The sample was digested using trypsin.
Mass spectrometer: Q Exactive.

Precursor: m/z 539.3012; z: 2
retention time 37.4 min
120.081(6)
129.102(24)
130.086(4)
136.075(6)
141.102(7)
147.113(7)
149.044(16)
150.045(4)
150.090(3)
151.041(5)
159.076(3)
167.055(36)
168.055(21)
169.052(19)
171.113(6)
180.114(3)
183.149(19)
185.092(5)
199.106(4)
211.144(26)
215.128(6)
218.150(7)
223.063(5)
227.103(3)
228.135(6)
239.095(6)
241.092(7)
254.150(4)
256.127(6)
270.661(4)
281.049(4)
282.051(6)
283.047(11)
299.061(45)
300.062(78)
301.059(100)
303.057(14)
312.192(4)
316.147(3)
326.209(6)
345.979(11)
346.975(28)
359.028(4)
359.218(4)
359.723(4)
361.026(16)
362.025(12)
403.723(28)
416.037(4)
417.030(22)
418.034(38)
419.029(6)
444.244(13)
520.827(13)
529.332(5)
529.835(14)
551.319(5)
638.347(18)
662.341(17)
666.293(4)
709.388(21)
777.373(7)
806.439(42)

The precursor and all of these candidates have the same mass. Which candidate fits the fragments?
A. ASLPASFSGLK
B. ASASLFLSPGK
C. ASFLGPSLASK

A: ASLPASFSGLK. b and y ion matches: 7 for A, 2 for B and 2 for C.

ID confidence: confident, 99%
Fragment assignments: 806.439 = y_8 | 403.723 = y_8++ | 129.102 = y_1-H2O | 709.388 = y_7 | 638.347 = y_6 | 147.113 = y_1 | 120.081 = immonium F | 551.319 = y_5 | 130.086 = y_1-NH3 | 254.150 = b_3-H2O | 159.076 = b_2